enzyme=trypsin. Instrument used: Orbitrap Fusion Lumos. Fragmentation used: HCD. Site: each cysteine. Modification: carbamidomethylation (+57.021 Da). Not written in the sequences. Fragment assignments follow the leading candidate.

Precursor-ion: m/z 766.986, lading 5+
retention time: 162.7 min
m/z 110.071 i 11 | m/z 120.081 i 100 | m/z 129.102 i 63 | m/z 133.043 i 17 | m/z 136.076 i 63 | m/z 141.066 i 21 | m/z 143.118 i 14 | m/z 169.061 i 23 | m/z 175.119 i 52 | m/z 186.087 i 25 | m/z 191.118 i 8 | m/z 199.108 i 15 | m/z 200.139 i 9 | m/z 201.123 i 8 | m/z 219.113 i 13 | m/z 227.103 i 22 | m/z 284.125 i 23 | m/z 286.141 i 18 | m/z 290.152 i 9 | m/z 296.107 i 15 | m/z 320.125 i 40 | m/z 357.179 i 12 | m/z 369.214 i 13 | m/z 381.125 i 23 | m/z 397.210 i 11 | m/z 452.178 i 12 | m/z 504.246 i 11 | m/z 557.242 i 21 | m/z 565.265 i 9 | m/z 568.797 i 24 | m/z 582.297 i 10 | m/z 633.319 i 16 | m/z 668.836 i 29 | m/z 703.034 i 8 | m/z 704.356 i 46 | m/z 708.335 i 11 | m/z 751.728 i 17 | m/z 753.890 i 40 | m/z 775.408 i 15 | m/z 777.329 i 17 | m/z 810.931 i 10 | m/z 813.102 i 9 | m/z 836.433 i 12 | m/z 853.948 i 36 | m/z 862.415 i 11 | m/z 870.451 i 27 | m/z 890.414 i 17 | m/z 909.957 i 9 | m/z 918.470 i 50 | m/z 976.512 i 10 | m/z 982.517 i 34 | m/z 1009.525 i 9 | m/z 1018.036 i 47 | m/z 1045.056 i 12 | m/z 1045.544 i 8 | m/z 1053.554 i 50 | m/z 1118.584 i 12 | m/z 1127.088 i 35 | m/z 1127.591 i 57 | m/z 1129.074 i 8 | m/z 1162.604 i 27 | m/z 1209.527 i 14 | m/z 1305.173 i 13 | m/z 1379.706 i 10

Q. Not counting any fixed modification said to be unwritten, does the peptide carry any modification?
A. Modifications to report: none.

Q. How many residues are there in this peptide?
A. Length: 36 residues.

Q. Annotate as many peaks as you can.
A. 120.081 is immonium F, 133.043 is immonium C(cam), 136.076 is immonium Y, 169.061 is b2-NH3, 175.119 is y1, 186.087 is b2, 191.118 is internal AF-CO, 199.108 is internal PE-CO, 200.139 is internal AK, 201.123 is internal SL, 219.113 is internal AF, 227.103 is internal PE, 284.125 is internal PEG, 286.141 is internal GDL, 290.152 is internal AFA, 320.125 is internal FGD, 357.179 is internal GDLA, 381.125 is internal CYG, 397.210 is internal PEGL, 452.178 is b5-NH3, 557.242 is internal PEGLC, 565.265 is b6-NH3, 568.797 is y10^2, 633.319 is y11^2, 668.836 is y12^2, 704.356 is y13^2, 708.335 is y6, 751.728 is y21^3, 753.890 is y14^2, 775.408 is y22^3, 813.102 is y23^3, 836.433 is y7, 853.948 is y16^2, 870.451 is y25^3, 909.957 is y17-NH3^2, 918.470 is y17^2, 982.517 is y18^2, 1009.525 is y19-NH3^2, 1018.036 is y19^2, 1053.554 is y20^2, 1118.584 is y10-H2O, 1127.088 is y21^2, 1127.591 is y21^2 13C, 1162.604 is y22^2, 1305.173 is y25^2

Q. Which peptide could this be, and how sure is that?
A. ANPEGLCYGLFGDLAFAAKESLVAAESGRKPYTGDR, very high, 99%

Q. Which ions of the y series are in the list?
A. y1, y6, y7, y10, y11, y12, y13, y14, y16, y17, y18, y19, y20, y21, y22, y23 and y25.

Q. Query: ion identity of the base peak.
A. Peak at m/z 120.081, assigned immonium F: the immonium ion of phenylalanine.

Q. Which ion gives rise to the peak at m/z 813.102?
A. Peak at m/z 813.102, assigned y23^3: the last 23 residues (LAFAAKESLVAAESGRKPYTGDR), charge 3+.

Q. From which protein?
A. GATOR2 complex protein WDR24 (WDR24, Q96S15), residues 338 to 373.